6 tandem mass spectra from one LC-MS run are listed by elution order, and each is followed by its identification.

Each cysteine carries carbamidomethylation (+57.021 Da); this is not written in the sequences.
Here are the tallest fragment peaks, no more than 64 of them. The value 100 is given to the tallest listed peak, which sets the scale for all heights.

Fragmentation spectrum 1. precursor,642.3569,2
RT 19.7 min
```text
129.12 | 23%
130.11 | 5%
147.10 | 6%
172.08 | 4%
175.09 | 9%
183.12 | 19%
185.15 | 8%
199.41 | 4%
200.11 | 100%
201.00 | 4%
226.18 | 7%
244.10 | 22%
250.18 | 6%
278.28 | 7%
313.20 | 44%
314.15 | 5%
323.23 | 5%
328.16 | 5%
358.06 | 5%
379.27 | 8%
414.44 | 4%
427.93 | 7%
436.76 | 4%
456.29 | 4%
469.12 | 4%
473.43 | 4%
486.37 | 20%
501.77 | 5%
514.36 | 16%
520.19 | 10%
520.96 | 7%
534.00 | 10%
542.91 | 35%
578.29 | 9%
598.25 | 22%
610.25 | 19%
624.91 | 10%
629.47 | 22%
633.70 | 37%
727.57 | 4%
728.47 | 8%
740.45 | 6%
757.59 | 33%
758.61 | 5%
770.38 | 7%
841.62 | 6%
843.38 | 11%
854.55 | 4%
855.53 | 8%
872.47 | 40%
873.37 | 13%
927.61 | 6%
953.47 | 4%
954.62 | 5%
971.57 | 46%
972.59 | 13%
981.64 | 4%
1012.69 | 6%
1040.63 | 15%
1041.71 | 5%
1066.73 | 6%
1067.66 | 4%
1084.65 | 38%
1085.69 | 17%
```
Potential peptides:
1. AQLVDKDRNPK, probability 0.99
Measured neutral mass: 1282.699 Da
Explained peaks:
```text
129.12 | 23% (y1-18)
130.11 | 5% (unassigned)
147.10 | 6% (y1)
172.08 | 4% (a2)
175.09 | 9% (unassigned)
183.12 | 19% (b2-17)
185.15 | 8% (unassigned)
199.41 | 4% (unassigned)
200.11 | 100% (b2)
201.00 | 4% (unassigned)
226.18 | 7% (y2-18)
244.10 | 22% (y2)
250.18 | 6% (unassigned)
278.28 | 7% (unassigned)
313.20 | 44% (b3)
314.15 | 5% (unassigned)
323.23 | 5% (unassigned)
328.16 | 5% (unassigned)
358.06 | 5% (unassigned)
379.27 | 8% (y6^2)
414.44 | 4% (unassigned)
427.93 | 7% (unassigned)
436.76 | 4% (y7^2)
456.29 | 4% (unassigned)
469.12 | 4% (unassigned)
473.43 | 4% (unassigned)
486.37 | 20% (y8^2)
501.77 | 5% (unassigned)
514.36 | 16% (y4)
520.19 | 10% (unassigned)
520.96 | 7% (unassigned)
534.00 | 10% (y9-18^2)
542.91 | 35% (y9^2)
578.29 | 9% (unassigned)
598.25 | 22% (unassigned)
610.25 | 19% (unassigned)
624.91 | 10% (unassigned)
629.47 | 22% (y5)
633.70 | 37% (precursor-18^2)
727.57 | 4% (unassigned)
728.47 | 8% (unassigned)
740.45 | 6% (y6-17)
757.59 | 33% (y6)
758.61 | 5% (y6+i)
770.38 | 7% (b7)
841.62 | 6% (unassigned)
843.38 | 11% (unassigned)
854.55 | 4% (y7-18)
855.53 | 8% (y7-17)
872.47 | 40% (y7)
873.37 | 13% (y7+i)
927.61 | 6% (unassigned)
953.47 | 4% (y8-18)
954.62 | 5% (y8-17)
971.57 | 46% (y8)
972.59 | 13% (y8+i)
981.64 | 4% (unassigned)
1012.69 | 6% (unassigned)
1040.63 | 15% (b9)
1041.71 | 5% (b9+i)
1066.73 | 6% (y9-18)
1067.66 | 4% (unassigned)
1084.65 | 38% (y9)
1085.69 | 17% (y9+i)
```

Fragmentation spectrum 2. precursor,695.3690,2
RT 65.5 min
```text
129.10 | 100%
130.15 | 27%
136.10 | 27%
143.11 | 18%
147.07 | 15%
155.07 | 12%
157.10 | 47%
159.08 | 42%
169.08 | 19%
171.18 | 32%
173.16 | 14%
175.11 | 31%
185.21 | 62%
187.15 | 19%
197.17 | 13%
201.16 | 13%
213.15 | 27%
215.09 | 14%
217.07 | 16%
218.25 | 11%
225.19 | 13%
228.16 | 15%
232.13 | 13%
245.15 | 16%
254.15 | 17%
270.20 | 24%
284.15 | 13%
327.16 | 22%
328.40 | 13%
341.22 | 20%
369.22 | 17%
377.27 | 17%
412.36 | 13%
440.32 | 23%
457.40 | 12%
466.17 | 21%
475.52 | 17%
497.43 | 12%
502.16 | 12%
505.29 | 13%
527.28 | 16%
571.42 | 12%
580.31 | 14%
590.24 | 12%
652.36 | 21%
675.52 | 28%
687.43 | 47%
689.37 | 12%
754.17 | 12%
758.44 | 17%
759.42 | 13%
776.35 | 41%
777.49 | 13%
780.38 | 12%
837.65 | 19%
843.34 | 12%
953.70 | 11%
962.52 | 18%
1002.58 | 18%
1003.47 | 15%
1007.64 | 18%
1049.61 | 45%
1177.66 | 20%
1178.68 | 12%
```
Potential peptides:
1. LVQSWTGLQAMR, probability 0.99
Measured neutral mass: 1388.723 Da
Explained peaks:
```text
129.10 | 100% (unassigned)
130.15 | 27% (unassigned)
136.10 | 27% (unassigned)
143.11 | 18% (unassigned)
147.07 | 15% (unassigned)
155.07 | 12% (unassigned)
157.10 | 47% (y1-18)
159.08 | 42% (immonium W)
169.08 | 19% (unassigned)
171.18 | 32% (unassigned)
173.16 | 14% (unassigned)
175.11 | 31% (y1)
185.21 | 62% (a2)
187.15 | 19% (unassigned)
197.17 | 13% (unassigned)
201.16 | 13% (unassigned)
213.15 | 27% (b2)
215.09 | 14% (unassigned)
217.07 | 16% (unassigned)
218.25 | 11% (unassigned)
225.19 | 13% (unassigned)
228.16 | 15% (unassigned)
232.13 | 13% (unassigned)
245.15 | 16% (unassigned)
254.15 | 17% (unassigned)
270.20 | 24% (unassigned)
284.15 | 13% (unassigned)
327.16 | 22% (unassigned)
328.40 | 13% (unassigned)
341.22 | 20% (b3)
369.22 | 17% (unassigned)
377.27 | 17% (y3)
412.36 | 13% (unassigned)
440.32 | 23% (unassigned)
457.40 | 12% (unassigned)
466.17 | 21% (unassigned)
475.52 | 17% (unassigned)
497.43 | 12% (unassigned)
502.16 | 12% (unassigned)
505.29 | 13% (y4)
527.28 | 16% (unassigned)
571.42 | 12% (unassigned)
580.31 | 14% (unassigned)
590.24 | 12% (unassigned)
652.36 | 21% (unassigned)
675.52 | 28% (y6)
687.43 | 47% (unassigned)
689.37 | 12% (unassigned)
754.17 | 12% (unassigned)
758.44 | 17% (y7-18)
759.42 | 13% (unassigned)
776.35 | 41% (y7)
777.49 | 13% (y7+i)
780.38 | 12% (unassigned)
837.65 | 19% (unassigned)
843.34 | 12% (unassigned)
953.70 | 11% (unassigned)
962.52 | 18% (y8)
1002.58 | 18% (unassigned)
1003.47 | 15% (unassigned)
1007.64 | 18% (unassigned)
1049.61 | 45% (y9)
1177.66 | 20% (y10)
1178.68 | 12% (y10+i)
```

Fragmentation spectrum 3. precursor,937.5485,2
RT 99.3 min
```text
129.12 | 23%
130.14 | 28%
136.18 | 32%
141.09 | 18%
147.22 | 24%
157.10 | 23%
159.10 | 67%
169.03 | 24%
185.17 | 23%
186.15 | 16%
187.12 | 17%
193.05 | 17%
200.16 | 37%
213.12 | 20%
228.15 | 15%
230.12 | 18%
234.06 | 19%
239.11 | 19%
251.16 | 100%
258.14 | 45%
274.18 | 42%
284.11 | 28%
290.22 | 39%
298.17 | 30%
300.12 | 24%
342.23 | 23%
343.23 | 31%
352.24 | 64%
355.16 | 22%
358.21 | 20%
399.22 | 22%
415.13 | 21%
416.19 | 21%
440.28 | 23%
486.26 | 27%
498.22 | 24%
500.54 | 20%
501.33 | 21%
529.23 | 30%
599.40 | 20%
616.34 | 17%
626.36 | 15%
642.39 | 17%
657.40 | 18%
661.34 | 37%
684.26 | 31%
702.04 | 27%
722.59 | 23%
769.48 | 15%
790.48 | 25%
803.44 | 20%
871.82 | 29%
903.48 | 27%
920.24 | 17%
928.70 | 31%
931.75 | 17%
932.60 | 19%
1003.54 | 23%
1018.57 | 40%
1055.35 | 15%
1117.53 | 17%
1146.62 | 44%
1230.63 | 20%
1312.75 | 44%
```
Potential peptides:
1. LHTPLPVLAFTALPEVR, probability 0.99
Measured neutral mass: 1873.082 Da
Explained peaks:
```text
129.12 | 23% (unassigned)
130.14 | 28% (unassigned)
136.18 | 32% (unassigned)
141.09 | 18% (unassigned)
147.22 | 24% (unassigned)
157.10 | 23% (y1-18)
159.10 | 67% (unassigned)
169.03 | 24% (unassigned)
185.17 | 23% (unassigned)
186.15 | 16% (unassigned)
187.12 | 17% (unassigned)
193.05 | 17% (unassigned)
200.16 | 37% (unassigned)
213.12 | 20% (unassigned)
228.15 | 15% (unassigned)
230.12 | 18% (unassigned)
234.06 | 19% (unassigned)
239.11 | 19% (unassigned)
251.16 | 100% (b2)
258.14 | 45% (unassigned)
274.18 | 42% (y2)
284.11 | 28% (unassigned)
290.22 | 39% (unassigned)
298.17 | 30% (unassigned)
300.12 | 24% (unassigned)
342.23 | 23% (unassigned)
343.23 | 31% (unassigned)
352.24 | 64% (b3)
355.16 | 22% (unassigned)
358.21 | 20% (unassigned)
399.22 | 22% (unassigned)
415.13 | 21% (unassigned)
416.19 | 21% (unassigned)
440.28 | 23% (unassigned)
486.26 | 27% (unassigned)
498.22 | 24% (unassigned)
500.54 | 20% (unassigned)
501.33 | 21% (unassigned)
529.23 | 30% (unassigned)
599.40 | 20% (unassigned)
616.34 | 17% (unassigned)
626.36 | 15% (unassigned)
642.39 | 17% (unassigned)
657.40 | 18% (unassigned)
661.34 | 37% (unassigned)
684.26 | 31% (y6)
702.04 | 27% (unassigned)
722.59 | 23% (unassigned)
769.48 | 15% (unassigned)
790.48 | 25% (unassigned)
803.44 | 20% (unassigned)
871.82 | 29% (unassigned)
903.48 | 27% (unassigned)
920.24 | 17% (unassigned)
928.70 | 31% (precursor-18^2)
931.75 | 17% (unassigned)
932.60 | 19% (y8)
1003.54 | 23% (y9)
1018.57 | 40% (unassigned)
1055.35 | 15% (unassigned)
1117.53 | 17% (unassigned)
1146.62 | 44% (unassigned)
1230.63 | 20% (unassigned)
1312.75 | 44% (y12)
```

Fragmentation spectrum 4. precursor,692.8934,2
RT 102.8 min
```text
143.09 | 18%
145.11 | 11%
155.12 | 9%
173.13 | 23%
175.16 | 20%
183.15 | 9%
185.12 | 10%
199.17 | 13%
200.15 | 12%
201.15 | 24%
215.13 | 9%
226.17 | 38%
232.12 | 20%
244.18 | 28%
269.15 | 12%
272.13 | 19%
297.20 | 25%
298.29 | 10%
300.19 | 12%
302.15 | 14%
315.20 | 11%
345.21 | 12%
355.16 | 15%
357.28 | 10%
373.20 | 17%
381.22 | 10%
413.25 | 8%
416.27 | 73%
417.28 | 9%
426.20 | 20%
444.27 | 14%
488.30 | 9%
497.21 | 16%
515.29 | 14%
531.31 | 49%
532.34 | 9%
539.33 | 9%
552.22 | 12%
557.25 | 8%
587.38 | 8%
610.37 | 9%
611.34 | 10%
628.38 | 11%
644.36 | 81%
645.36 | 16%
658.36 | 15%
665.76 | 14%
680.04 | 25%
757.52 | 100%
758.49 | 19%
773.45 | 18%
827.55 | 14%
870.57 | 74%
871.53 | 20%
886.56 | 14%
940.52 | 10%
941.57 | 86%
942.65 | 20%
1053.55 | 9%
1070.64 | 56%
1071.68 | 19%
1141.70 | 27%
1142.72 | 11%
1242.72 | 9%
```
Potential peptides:
1. AATAEALLLDALGR, probability 0.99
Measured neutral mass: 1383.772 Da
Explained peaks:
```text
143.09 | 18% (b2)
145.11 | 11% (unassigned)
155.12 | 9% (unassigned)
173.13 | 23% (unassigned)
175.16 | 20% (y1)
183.15 | 9% (unassigned)
185.12 | 10% (unassigned)
199.17 | 13% (unassigned)
200.15 | 12% (unassigned)
201.15 | 24% (unassigned)
215.13 | 9% (y2-17)
226.17 | 38% (b3-18)
232.12 | 20% (y2)
244.18 | 28% (b3)
269.15 | 12% (unassigned)
272.13 | 19% (unassigned)
297.20 | 25% (b4-18)
298.29 | 10% (unassigned)
300.19 | 12% (unassigned)
302.15 | 14% (unassigned)
315.20 | 11% (b4)
345.21 | 12% (y3)
355.16 | 15% (unassigned)
357.28 | 10% (unassigned)
373.20 | 17% (unassigned)
381.22 | 10% (unassigned)
413.25 | 8% (unassigned)
416.27 | 73% (y4)
417.28 | 9% (y4+i)
426.20 | 20% (b5-18)
444.27 | 14% (b5)
488.30 | 9% (unassigned)
497.21 | 16% (b6-18)
515.29 | 14% (b6)
531.31 | 49% (y5)
532.34 | 9% (y5+i)
539.33 | 9% (unassigned)
552.22 | 12% (unassigned)
557.25 | 8% (unassigned)
587.38 | 8% (unassigned)
610.37 | 9% (b7-18)
611.34 | 10% (unassigned)
628.38 | 11% (b7)
644.36 | 81% (y6)
645.36 | 16% (y6+i)
658.36 | 15% (unassigned)
665.76 | 14% (unassigned)
680.04 | 25% (unassigned)
757.52 | 100% (y7)
758.49 | 19% (y7+i)
773.45 | 18% (unassigned)
827.55 | 14% (unassigned)
870.57 | 74% (y8)
871.53 | 20% (y8+i)
886.56 | 14% (unassigned)
940.52 | 10% (unassigned)
941.57 | 86% (y9)
942.65 | 20% (y9+i)
1053.55 | 9% (unassigned)
1070.64 | 56% (y10)
1071.68 | 19% (y10+i)
1141.70 | 27% (y11)
1142.72 | 11% (y11+i)
1242.72 | 9% (y12)
```

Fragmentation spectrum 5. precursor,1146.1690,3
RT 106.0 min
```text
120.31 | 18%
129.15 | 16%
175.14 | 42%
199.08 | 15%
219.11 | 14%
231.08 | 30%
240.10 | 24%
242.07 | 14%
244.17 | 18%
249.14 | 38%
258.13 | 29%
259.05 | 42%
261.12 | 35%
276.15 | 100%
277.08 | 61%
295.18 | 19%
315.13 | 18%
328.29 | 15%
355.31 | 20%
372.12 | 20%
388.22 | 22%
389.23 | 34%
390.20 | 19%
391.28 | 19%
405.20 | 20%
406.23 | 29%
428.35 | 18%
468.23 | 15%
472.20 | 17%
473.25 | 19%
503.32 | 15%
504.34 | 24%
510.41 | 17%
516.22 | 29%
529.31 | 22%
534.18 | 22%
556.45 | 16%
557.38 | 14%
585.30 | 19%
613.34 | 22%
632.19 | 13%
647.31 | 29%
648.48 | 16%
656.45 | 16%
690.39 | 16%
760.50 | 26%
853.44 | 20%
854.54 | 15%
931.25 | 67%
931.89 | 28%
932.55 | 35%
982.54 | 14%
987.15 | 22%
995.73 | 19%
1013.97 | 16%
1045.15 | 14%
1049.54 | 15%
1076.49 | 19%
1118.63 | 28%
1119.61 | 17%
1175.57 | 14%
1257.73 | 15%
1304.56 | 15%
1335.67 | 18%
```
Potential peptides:
1. EFEQMEMEFFVEPSTAAEWHQYWIDTR, probability 0.99
Measured neutral mass: 3435.485 Da
Explained peaks:
```text
120.31 | 18% (unassigned)
129.15 | 16% (unassigned)
175.14 | 42% (y1)
199.08 | 15% (unassigned)
219.11 | 14% (unassigned)
231.08 | 30% (unassigned)
240.10 | 24% (unassigned)
242.07 | 14% (unassigned)
244.17 | 18% (unassigned)
249.14 | 38% (a2)
258.13 | 29% (y2-18)
259.05 | 42% (unassigned)
261.12 | 35% (unassigned)
276.15 | 100% (y2)
277.08 | 61% (unassigned)
295.18 | 19% (unassigned)
315.13 | 18% (unassigned)
328.29 | 15% (unassigned)
355.31 | 20% (unassigned)
372.12 | 20% (unassigned)
388.22 | 22% (b3-18)
389.23 | 34% (unassigned)
390.20 | 19% (unassigned)
391.28 | 19% (y3)
405.20 | 20% (unassigned)
406.23 | 29% (b3)
428.35 | 18% (unassigned)
468.23 | 15% (unassigned)
472.20 | 17% (unassigned)
473.25 | 19% (unassigned)
503.32 | 15% (unassigned)
504.34 | 24% (y4)
510.41 | 17% (unassigned)
516.22 | 29% (b4-18)
529.31 | 22% (unassigned)
534.18 | 22% (b4)
556.45 | 16% (unassigned)
557.38 | 14% (unassigned)
585.30 | 19% (unassigned)
613.34 | 22% (unassigned)
632.19 | 13% (unassigned)
647.31 | 29% (b5-18)
648.48 | 16% (unassigned)
656.45 | 16% (unassigned)
690.39 | 16% (y5)
760.50 | 26% (unassigned)
853.44 | 20% (y6)
854.54 | 15% (unassigned)
931.25 | 67% (y15^2 or b15^2)
931.89 | 28% (unassigned)
932.55 | 35% (unassigned)
982.54 | 14% (unassigned)
987.15 | 22% (unassigned)
995.73 | 19% (y16^2)
1013.97 | 16% (unassigned)
1045.15 | 14% (y17^2)
1049.54 | 15% (unassigned)
1076.49 | 19% (unassigned)
1118.63 | 28% (y8 or y18^2)
1119.61 | 17% (unassigned)
1175.57 | 14% (unassigned)
1257.73 | 15% (unassigned)
1304.56 | 15% (y9)
1335.67 | 18% (unassigned)
```

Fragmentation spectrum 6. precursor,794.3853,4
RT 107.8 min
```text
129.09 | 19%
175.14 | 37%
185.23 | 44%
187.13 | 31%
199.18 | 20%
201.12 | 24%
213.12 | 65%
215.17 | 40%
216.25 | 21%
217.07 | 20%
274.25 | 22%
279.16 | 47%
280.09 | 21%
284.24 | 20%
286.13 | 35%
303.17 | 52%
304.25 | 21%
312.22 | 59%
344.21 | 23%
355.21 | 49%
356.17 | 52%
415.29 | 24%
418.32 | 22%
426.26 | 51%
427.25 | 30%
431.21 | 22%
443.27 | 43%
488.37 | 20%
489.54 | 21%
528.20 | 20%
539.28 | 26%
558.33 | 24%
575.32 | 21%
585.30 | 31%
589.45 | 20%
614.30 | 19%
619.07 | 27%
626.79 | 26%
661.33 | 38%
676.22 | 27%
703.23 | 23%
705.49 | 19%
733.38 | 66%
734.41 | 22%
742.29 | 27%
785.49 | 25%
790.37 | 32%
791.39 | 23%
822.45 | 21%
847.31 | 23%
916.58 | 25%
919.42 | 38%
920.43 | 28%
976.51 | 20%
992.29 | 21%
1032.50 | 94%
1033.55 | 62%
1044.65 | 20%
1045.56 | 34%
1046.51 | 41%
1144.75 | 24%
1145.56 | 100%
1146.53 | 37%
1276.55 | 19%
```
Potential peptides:
1. TLAMSAIVGGALGDEAGQQMQLLEEGWDQR, probability 0.90
Measured neutral mass: 3173.512 Da
Explained peaks:
```text
129.09 | 19% (unassigned)
175.14 | 37% (y1)
185.23 | 44% (unassigned)
187.13 | 31% (a2)
199.18 | 20% (unassigned)
201.12 | 24% (unassigned)
213.12 | 65% (unassigned)
215.17 | 40% (b2)
216.25 | 21% (unassigned)
217.07 | 20% (unassigned)
274.25 | 22% (unassigned)
279.16 | 47% (unassigned)
280.09 | 21% (unassigned)
284.24 | 20% (unassigned)
286.13 | 35% (b3)
303.17 | 52% (y2)
304.25 | 21% (unassigned)
312.22 | 59% (unassigned)
344.21 | 23% (unassigned)
355.21 | 49% (unassigned)
356.17 | 52% (unassigned)
415.29 | 24% (unassigned)
418.32 | 22% (y3)
426.26 | 51% (unassigned)
427.25 | 30% (unassigned)
431.21 | 22% (unassigned)
443.27 | 43% (unassigned)
488.37 | 20% (unassigned)
489.54 | 21% (unassigned)
528.20 | 20% (unassigned)
539.28 | 26% (unassigned)
558.33 | 24% (unassigned)
575.32 | 21% (b6)
585.30 | 31% (unassigned)
589.45 | 20% (unassigned)
614.30 | 19% (unassigned)
619.07 | 27% (unassigned)
626.79 | 26% (unassigned)
661.33 | 38% (y5)
676.22 | 27% (unassigned)
703.23 | 23% (unassigned)
705.49 | 19% (unassigned)
733.38 | 66% (unassigned)
734.41 | 22% (unassigned)
742.29 | 27% (unassigned)
785.49 | 25% (unassigned)
790.37 | 32% (y6)
791.39 | 23% (unassigned)
822.45 | 21% (unassigned)
847.31 | 23% (unassigned)
916.58 | 25% (unassigned)
919.42 | 38% (y7)
920.43 | 28% (y7+i)
976.51 | 20% (unassigned)
992.29 | 21% (unassigned)
1032.50 | 94% (y8)
1033.55 | 62% (y8+i)
1044.65 | 20% (unassigned)
1045.56 | 34% (y18^2)
1046.51 | 41% (unassigned)
1144.75 | 24% (unassigned)
1145.56 | 100% (y9)
1146.53 | 37% (y9+i)
1276.55 | 19% (unassigned)
```

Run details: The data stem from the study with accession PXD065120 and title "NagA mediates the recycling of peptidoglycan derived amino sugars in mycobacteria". The sample under study is from Mycolicibacterium smegmatis. Whole-cell proteomics of Mycobacterium smegmatis wild type and a nagA deletion mutant grown in 7H9 medium to mid-exponential phase. The study asks how loss of the GlcNAc-6-P deacetylase NagA changes cell wall related protein abundance. Experimental condition: material: whole cells; medium: Middlebrook 7H9; time: mid-exponential phase (OD600 0.8); genotype: wild type. Protease for the digest: trypsin. Acquisition instrument: Orbitrap Fusion. Fragments were measured at unit resolution, so match them within 0.5 m/z.